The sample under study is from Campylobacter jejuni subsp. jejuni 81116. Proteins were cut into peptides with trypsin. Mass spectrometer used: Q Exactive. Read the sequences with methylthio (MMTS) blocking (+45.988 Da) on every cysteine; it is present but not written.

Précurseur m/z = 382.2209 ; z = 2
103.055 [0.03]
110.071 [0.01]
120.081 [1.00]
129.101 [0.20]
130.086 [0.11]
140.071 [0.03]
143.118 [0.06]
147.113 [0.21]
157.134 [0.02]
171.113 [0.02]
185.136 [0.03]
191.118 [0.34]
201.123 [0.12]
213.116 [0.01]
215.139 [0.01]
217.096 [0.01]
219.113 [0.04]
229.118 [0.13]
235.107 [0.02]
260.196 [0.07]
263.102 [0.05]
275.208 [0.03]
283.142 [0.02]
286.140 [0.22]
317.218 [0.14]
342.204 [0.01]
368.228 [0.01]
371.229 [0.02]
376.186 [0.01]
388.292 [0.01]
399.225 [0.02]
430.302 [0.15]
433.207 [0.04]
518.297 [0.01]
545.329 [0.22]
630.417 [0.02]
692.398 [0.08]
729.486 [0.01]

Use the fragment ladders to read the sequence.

The neutral mass of the precursor (m/z 382.2209, 2+) is 762.427 Da.

Reading the y ions from the C-terminus, with water plus a proton (19.018) as the start:
y1 147.113: +128.095 = K
y2 260.196: +113.083 = L/I
y3 317.218: +57.022 = G
y4 430.302: +113.084 = L/I
y5 545.329: +115.027 = D
y6 692.398: +147.069 = F
What remains between the final y ion and the whole peptide (MH+)? 71.04 = A

The peptide AFDLGIK is the match, with a theoretical mass of 762.428 Da. These steps cannot tell L from I.

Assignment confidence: 99%
Identified fragments: 120.081 (F immonium), 129.101 (y(1)-18), 130.086 (y(1)-17), 143.118 (internal-LG-28), 147.113 (y(1)), 171.113 (internal-LG), 191.118 (a(2)), 201.123 (internal-DL-28), 219.113 (b(2)), 229.118 (internal-DL), 235.107 (internal-FD-28), 260.196 (y(2)), 263.102 (internal-FD), 286.140 (internal-DLG), 317.218 (y(3)), 376.186 (internal-FDL), 399.225 (internal-DLGI), 430.302 (y(4)), 433.207 (internal-FDLG), 545.329 (y(5)), 692.398 (y(6))